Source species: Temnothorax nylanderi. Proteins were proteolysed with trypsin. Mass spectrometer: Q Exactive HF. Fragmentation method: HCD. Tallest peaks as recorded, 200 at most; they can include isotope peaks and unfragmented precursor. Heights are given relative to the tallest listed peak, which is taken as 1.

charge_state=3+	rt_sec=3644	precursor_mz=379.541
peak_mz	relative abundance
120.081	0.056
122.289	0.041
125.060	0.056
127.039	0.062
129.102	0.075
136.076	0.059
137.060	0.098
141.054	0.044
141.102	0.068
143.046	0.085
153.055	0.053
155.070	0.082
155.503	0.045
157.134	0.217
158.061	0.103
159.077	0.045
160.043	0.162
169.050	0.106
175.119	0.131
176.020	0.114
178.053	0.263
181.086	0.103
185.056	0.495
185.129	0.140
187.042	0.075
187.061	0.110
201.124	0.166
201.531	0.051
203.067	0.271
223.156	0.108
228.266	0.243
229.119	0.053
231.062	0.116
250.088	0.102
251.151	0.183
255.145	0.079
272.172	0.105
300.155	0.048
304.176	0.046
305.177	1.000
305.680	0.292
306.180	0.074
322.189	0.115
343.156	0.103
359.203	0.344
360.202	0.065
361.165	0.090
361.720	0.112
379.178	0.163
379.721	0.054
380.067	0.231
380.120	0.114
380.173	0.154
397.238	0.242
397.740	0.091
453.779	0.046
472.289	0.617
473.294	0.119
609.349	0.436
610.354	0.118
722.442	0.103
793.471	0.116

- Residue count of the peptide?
  10 residues in total.

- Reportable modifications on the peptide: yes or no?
  No, there is none to report.

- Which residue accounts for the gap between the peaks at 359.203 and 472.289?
  The observed gap, 113.086, agrees with the residue mass of leucine or isoleucine (L/I), 113.084.

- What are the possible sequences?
  - DDIAIHLSPR | 99%

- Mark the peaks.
  y1	175.12
y2	272.17
y3	359.20
y4	472.29
y5	609.35
y5 2+	305.18
y6 2+	361.72
y7	793.47
y7 2+	397.24
y8 2+	453.78
b2	231.06
y2-NH3	255.15
a2	203.07
internal-IA-CO	157.13
internal-IA	185.13
internal-LS	201.12
internal-IH-CO	223.16
internal-DI	229.12
internal-IH	251.15
internal-DIA	300.16
internal-AIH	322.19
y5 2+ M+1	305.68
y5 2+ M+2	306.18
y7 2+ M+1	397.74
y4 M+1	473.29
y5 M+1	610.35